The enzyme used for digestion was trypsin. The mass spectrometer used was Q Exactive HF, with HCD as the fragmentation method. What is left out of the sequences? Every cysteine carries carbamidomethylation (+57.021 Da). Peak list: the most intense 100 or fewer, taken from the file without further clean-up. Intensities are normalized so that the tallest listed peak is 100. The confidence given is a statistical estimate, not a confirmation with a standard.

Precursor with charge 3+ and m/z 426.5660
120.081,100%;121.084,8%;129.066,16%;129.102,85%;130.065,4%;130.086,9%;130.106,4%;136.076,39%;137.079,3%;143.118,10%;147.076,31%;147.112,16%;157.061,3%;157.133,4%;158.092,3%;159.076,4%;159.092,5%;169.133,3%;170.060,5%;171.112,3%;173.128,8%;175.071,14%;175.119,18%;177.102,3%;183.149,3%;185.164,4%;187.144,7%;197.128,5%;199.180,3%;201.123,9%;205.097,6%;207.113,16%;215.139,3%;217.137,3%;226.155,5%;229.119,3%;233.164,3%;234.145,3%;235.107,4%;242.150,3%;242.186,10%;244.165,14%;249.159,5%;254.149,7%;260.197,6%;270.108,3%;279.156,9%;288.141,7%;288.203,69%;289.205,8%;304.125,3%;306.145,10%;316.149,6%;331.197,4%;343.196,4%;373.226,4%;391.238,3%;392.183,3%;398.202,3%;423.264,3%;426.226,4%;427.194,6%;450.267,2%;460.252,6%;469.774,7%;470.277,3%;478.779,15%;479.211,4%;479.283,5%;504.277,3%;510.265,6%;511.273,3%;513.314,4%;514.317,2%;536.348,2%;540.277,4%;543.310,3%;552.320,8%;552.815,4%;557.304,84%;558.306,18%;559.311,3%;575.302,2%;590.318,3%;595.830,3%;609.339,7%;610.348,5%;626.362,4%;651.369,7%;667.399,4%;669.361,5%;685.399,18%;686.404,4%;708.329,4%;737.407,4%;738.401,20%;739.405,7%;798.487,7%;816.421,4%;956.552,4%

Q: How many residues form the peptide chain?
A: A total of 12 residues.

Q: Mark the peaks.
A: 175.12 = y1+; 288.20 = y2+; 460.25 = y4+; 557.30 = y5+; 279.16 = y5++; 685.40 = y6+; 798.49 = y7+; 450.27 = y8++; 956.55 = y9+; 478.78 = y9++; 595.83 = y11++; 175.07 = b2+; 158.09 = y1-NH3+; 540.28 = y5-NH3+; 469.77 = y9-H2O++; 543.31 = y10-H2O++; 157.06 = b2-H2O+; 304.13 = b3-H2O+; 147.08 = a2+; 159.08 = internal GT; 177.10 = internal FG-CO; 187.14 = internal TL-CO; 197.13 = internal TL-H2O; 201.12 = internal DL-CO; 205.10 = internal FG; 207.11 = internal SF-CO; 215.14 = internal TL; 226.16 = internal KP; 229.12 = internal DL; 235.11 = internal SF; 242.19 = internal LK; 270.11 = internal PGD; 306.15 = internal FGT; 398.20 = internal KPGD; 120.08 = Imm-F; 121.08 = Imm-F 13C; 289.21 = y2+ 13C; 470.28 = y9-H2O++ 13C; 479.28 = y9++ 13C; 558.31 = y5+ 13C; 559.31 = y5+ 13C2; 686.40 = y6+ 13C

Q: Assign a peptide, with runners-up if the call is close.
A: SSFGTLKPGDLR, 99%

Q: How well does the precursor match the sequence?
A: The error is -1.1 ppm relative to the theoretical m/z of 426.5665.

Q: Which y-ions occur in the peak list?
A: y1, y2, y4, y5, y6, y7, y8, y9 and y11.